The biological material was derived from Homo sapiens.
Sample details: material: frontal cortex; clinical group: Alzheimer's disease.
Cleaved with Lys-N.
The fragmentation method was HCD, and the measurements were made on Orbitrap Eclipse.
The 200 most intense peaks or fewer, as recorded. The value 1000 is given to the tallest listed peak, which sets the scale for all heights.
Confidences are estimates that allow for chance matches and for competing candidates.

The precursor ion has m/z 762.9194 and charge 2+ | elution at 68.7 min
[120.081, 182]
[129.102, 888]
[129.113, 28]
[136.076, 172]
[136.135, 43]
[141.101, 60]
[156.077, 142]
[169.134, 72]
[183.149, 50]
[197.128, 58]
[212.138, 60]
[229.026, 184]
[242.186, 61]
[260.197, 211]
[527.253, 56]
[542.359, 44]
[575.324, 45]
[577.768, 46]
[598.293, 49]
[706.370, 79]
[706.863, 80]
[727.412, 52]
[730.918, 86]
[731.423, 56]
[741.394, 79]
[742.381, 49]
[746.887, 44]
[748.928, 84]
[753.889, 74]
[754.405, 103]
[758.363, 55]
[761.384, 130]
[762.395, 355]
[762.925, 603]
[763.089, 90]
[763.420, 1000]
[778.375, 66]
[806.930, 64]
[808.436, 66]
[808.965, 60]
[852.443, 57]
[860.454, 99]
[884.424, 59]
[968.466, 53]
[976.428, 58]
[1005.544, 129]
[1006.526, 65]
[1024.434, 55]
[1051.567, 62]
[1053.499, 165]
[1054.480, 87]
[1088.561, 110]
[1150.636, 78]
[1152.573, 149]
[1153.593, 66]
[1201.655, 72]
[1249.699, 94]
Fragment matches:
ion	m/z
y2+ +KL	260.197
y9+	1051.567
y10+ +V	1150.636
y11+ +V	1249.699
b9+	1053.499
b9++	527.253
b10+ +V	1152.573
y2-H2O+	242.186
b2-CH4SO+	212.138
b8-CH4SO+	860.454
b10-CH4SO+	1088.561
b11-CH4SO+	1201.655
prec-CH4SO++	730.918
prec-NH3++	754.405
prec++	762.925
Imm-Y	136.076
prec-CH4SO++ M+1	731.423
prec++ M+1	763.420
Match: KM[Oxidation]VVESAYEVIKL
Match probability: 0.99
Mods: oxidation on M2
Molecular formula: C69H117N15O21S
Calculated mass: 1523.8269 Da
Mass error: -1.7 ppm
Explained intensity: 45%
Cleavages seen: 6 of 12
From protein: L-lactate dehydrogenase B chain (LDHB, P07195)
Location: 233-245
Taxon: Homo sapiens
Precursor neutral mass: 1523.824 Da